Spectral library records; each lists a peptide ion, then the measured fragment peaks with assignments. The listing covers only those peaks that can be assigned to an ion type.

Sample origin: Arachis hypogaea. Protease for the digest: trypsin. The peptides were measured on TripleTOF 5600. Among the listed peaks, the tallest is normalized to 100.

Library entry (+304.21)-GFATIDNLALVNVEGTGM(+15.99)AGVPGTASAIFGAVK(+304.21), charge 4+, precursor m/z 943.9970
305.211 : 34% <tag ion>
327.164 : 17% <int. PGTA>
362.231 : 21% <b_1>
451.317 : 100% <y_1>
481.303 : 17% <a_2>
485.232 : 27% <int. PGTASA>
509.312 : 19% <b_2>
550.387 : 33% <y_2>
621.426 : 23% <y_3>
663.364 : 25% <b_4-H2O>
678.454 : 54% <y_4>
794.459 : 27% <b_5>
825.506 : 93% <y_5>
909.495 : 37% <b_6>
938.596 : 36% <y_6>
1009.617 : 16% <y_7>
1023.554 : 50% <b_7>
1096.678 : 17% <y_8>
1119.579 : 53% <b_8-NH3>
1136.637 : 46% <b_8>
1207.655 : 94% <b_9>
1320.720 : 38% <b_10>
1419.812 : 21% <b_11>
1422.812 : 54% <y_12>
Certainty: very high

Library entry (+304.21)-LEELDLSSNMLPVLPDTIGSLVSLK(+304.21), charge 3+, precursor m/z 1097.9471
305.211 : 34% <tag ion>
451.316 : 58% <y_1>
651.440 : 42% <y_3>
676.369 : 38% <b_3>
750.502 : 21% <y_4>
789.456 : 39% <b_4>
904.501 : 73% <b_5>
950.632 : 29% <y_6>
1007.647 : 43% <y_7>
1017.584 : 100% <b_6>
1221.771 : 31% <y_9>
1305.687 : 57% <b_9>
1415.834 : 21% <y_11-H2O>
1433.852 : 44% <y_11>
Certainty: very high

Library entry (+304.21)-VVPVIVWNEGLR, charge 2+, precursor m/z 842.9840
159.092 : 9% <imm(W)>
175.120 : 13% <y_1>
305.211 : 20% <tag ion>
345.226 : 14% <y_3>
376.288 : 10% <a_1>
404.284 : 100% <b_1>
409.281 : 4% <int. VPVI>
475.350 : 5% <a_2>
503.344 : 74% <b_2>
588.311 : 4% <y_5>
595.357 : 4% <int. PVIVW>
699.466 : 6% <b_4>
774.386 : 7% <y_6>
812.555 : 6% <b_5>
873.450 : 4% <y_7>
911.631 : 5% <b_6>
1182.661 : 4% <y_10>
1281.714 : 33% <y_11>
1380.808 : 45% <b_10-NH3>
Certainty: very high